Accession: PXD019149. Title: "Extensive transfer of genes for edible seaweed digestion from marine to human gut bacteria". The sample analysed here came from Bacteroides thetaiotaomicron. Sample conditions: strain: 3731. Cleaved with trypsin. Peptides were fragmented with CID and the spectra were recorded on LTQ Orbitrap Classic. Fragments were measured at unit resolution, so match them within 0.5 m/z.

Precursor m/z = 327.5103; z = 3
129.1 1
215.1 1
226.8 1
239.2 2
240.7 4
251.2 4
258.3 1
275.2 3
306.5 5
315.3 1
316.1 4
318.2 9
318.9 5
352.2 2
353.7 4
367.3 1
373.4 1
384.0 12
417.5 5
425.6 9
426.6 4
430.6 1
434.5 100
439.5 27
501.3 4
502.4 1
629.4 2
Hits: {"ITHQPEQK": 0.99}
Mods: none; Calculated monoisotopic mass: 979.5087 Da; Precursor error: +0.4 ppm; Backbone bonds with an ion: 5 of 7; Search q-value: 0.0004; Residues whose order the peaks leave open: P5-E6, Q7-K8
Identified fragments:
m/z 275.2: y2
m/z 501.3: y4
m/z 251.2: y4++
m/z 629.4: y5
m/z 384.0: y6++
m/z 434.5: y7++
m/z 215.1: b2
m/z 352.2: b3
m/z 240.7: b4++
m/z 353.7: b6++
m/z 425.6: y7-NH3++ or y7-H2O++
m/z 502.4: y4 isotope